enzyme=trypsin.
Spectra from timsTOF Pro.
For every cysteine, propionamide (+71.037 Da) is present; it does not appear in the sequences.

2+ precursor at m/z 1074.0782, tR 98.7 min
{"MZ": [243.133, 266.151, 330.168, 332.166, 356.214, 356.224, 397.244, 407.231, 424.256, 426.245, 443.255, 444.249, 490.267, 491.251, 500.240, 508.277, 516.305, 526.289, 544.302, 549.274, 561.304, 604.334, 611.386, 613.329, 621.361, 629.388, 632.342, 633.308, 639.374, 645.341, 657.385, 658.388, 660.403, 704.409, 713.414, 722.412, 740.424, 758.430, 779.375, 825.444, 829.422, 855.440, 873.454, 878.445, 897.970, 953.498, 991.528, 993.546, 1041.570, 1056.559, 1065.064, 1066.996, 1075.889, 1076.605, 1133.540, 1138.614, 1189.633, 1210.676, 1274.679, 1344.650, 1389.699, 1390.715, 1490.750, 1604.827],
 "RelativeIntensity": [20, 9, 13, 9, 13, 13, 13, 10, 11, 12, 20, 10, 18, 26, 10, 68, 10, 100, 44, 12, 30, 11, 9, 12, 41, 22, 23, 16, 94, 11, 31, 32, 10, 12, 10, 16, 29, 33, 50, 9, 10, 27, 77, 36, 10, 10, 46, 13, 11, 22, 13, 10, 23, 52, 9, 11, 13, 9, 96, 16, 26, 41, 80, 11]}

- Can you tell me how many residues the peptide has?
  The peptide is 19 residues long.

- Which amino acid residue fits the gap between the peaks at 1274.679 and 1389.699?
  The gap comes to 115.020. The residue that fits is aspartate (D), residue mass 115.027.

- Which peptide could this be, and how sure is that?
  ELLSTITDPSVIVM[Oxidation]ADWLK
Match confidence: 0.99

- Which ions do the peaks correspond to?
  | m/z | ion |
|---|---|
| 243.133 | b2 |
| 330.168 | int. ITD |
| 356.214 | b3 |
| 397.244 | int. PSVI |
| 443.255 | b4 |
| 516.305 | a5 |
| 526.289 | b5-H2O |
| 544.302 | b5 |
| 561.304 | y4 |
| 629.388 | a6 |
| 632.342 | y5 |
| 639.374 | b6-H2O |
| 657.385 | b6 |
| 740.424 | b7-H2O |
| 758.430 | b7 |
| 779.375 | y6 |
| 855.440 | b8-H2O |
| 873.454 | b8 |
| 878.445 | y7 |
| 991.528 | y8 |
| 1065.064 | precursor-H2O²⁺ |
| 1138.614 | b11-H2O |
| 1210.676 | y11-CH4SO |
| 1274.679 | y11 |
| 1389.699 | y12 |
| 1490.750 | y13 |

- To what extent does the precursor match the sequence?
  The theoretical m/z is 1074.0689, which gives an error of +8.7 ppm.

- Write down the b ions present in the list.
  b2, b3, b4, b5, b6, b7 and b8.

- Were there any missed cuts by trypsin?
  No site was missed.

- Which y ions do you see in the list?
  y4, y5, y6, y7, y8, y11, y12 and y13.